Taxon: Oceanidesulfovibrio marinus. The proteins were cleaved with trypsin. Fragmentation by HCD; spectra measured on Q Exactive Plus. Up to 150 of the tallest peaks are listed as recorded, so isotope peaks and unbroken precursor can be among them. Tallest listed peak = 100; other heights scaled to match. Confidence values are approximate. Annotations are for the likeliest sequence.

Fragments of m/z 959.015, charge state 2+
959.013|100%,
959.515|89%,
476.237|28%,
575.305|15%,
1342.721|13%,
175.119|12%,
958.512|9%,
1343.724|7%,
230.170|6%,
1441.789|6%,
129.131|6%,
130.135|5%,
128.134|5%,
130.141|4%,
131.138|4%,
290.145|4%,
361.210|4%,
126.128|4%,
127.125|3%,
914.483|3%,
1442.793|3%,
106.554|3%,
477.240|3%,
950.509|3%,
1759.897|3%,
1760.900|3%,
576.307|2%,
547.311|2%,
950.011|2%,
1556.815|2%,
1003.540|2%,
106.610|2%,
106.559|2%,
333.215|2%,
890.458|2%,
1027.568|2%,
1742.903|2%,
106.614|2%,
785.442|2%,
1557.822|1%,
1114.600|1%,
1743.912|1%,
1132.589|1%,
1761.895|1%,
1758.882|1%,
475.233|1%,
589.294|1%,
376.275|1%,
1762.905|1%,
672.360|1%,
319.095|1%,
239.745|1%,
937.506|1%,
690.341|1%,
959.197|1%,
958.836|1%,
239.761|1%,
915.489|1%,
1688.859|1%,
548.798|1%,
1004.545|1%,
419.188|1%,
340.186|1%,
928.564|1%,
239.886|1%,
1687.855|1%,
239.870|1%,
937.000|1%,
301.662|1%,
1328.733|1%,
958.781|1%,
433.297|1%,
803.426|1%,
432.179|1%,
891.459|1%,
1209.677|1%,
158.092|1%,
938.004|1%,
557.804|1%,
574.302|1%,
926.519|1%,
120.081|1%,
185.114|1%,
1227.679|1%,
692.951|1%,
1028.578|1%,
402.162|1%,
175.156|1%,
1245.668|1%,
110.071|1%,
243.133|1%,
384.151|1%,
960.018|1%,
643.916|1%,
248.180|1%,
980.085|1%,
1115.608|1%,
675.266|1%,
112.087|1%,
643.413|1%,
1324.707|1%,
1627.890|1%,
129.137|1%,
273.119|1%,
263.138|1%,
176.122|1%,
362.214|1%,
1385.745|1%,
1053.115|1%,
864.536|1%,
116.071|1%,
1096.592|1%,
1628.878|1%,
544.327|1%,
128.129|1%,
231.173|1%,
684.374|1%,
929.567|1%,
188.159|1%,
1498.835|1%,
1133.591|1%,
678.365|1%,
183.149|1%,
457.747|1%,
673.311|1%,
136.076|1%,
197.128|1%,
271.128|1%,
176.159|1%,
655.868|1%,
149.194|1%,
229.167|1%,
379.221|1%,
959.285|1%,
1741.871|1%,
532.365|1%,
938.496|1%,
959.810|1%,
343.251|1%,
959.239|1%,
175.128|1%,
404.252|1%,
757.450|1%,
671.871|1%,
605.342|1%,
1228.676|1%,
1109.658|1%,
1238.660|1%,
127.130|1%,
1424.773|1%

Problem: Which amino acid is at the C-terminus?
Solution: Arginine [R].

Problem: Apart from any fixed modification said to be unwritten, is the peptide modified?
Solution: Yes, the following: a TMT 6/10/11-plex tag on the N-terminus.

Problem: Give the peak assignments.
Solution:
112.087  immonium R-17
126.128  reporter
127.125  reporter
127.130  reporter
128.129  reporter
128.134  reporter
129.131  reporter
129.137  reporter
130.135  reporter
130.141  reporter
131.138  reporter
158.092  y1-17
175.119  y1
176.122  y1 M+1
197.128  int VP
230.170  cleaved tag
231.173  cleaved tag M+1
243.133  int IE
273.119  y2-17
290.145  y2
333.215  a1
340.186  int PIE
361.210  b1
362.214  b1 M+1
402.162  y3-17
419.188  y3
476.237  b2
477.240  b2 M+1
547.311  a3
575.305  b3
576.307  b3 M+1
589.294  y5
672.360  b4
673.311  y6-17
690.341  y6
757.450  a5
785.442  b5
803.426  y7
890.458  y8
891.459  y8 M+1
914.483  b6
915.489  b6 M+1
950.011  p-18^2+
950.509  p-18^2+ M+1
959.013  p^2+
1003.540  y9
1004.545  y9 M+1
1027.568  b7
1028.578  b7 M+1
1096.592  b8-18
1114.600  b8
1115.608  b8 M+1
1132.589  y10
1133.591  y10 M+1
1209.677  b9-18
1227.679  b9
1228.676  b9 M+1
1245.668  y11
1324.707  y12-18
1328.733  b10
1342.721  y12
1343.724  y12 M+1
1385.745  b11
1424.773  y13-17
1441.789  y13
1442.793  y13 M+1
1498.835  b12
1556.815  y14
1557.822  y14 M+1
1627.890  b13
1742.903  b14
1743.912  b14 M+1

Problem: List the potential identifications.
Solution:
- (+229.16)-MDVPIEISITGIEDR - 99%

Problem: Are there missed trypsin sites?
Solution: Zero missed sites.